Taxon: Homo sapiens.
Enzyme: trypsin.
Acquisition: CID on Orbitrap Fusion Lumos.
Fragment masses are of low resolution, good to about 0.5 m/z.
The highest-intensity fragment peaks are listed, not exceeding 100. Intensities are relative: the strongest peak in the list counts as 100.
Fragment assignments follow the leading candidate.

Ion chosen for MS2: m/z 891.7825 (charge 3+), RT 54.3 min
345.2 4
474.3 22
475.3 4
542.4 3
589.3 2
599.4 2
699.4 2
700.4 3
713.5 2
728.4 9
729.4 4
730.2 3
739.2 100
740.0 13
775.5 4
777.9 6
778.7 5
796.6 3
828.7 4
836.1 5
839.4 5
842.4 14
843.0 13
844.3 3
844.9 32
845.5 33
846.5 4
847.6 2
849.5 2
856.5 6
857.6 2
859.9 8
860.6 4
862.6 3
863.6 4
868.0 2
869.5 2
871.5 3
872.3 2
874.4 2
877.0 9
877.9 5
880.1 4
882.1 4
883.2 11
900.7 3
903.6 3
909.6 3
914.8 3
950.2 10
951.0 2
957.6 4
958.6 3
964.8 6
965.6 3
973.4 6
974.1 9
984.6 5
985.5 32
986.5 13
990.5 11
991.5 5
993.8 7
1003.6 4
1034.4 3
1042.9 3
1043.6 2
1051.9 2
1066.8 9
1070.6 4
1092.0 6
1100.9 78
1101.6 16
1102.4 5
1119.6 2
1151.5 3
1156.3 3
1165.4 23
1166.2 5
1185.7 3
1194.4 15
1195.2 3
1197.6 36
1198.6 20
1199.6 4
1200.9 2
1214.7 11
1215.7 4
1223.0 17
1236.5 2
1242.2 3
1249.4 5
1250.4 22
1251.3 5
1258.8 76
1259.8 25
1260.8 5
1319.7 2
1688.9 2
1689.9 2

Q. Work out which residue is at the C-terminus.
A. R (arginine).

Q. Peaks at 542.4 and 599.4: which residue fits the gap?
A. The gap is 57.0, which matches glycine (G), residue mass 57.0.

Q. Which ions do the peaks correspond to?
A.
y3 345.2
y4 474.3
y4 iso1 475.3
b4 542.4
y5 589.3
b5 599.4
b6 728.4
b6 iso1 729.4
y12^2+ 739.2
y7 775.5
b12^2+ 842.4
y14^2+ 844.9
b7 856.5
b7 iso1 857.6
b13-H2O^2+ 877.0
y9 903.6
y15^2+ 909.6
b15^2+ 950.2
a8 957.6
b8 985.5
b8 iso1 986.5
y10 990.5
y10 iso1 991.5
y18^2+ 1066.8
b18^2+ 1100.9
y11-H2O 1101.6
y11-H2O iso1 1102.4
y11 1119.6
b19^2+ 1165.4
y21^2+ 1194.4
b10 1197.6
b10 iso1 1198.6
b20^2+ 1214.7
b21^2+ 1250.4
y14 1688.9
y14 iso1 1689.9

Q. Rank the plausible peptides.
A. (tmt)-GPSAGEQEPDK(tmt)ESGASVDEVAR
Confidence in the match: 99%

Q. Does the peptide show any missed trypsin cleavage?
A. Missed after K11; count 1.

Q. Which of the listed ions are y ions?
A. y3, y4, y5, y7, y9, y10, y11, y12, y14, y15, y18 and y21.

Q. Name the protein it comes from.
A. Isoform 2 of Methionine aminopeptidase 2 (METAP2, P50579-2), residues 47 to 68.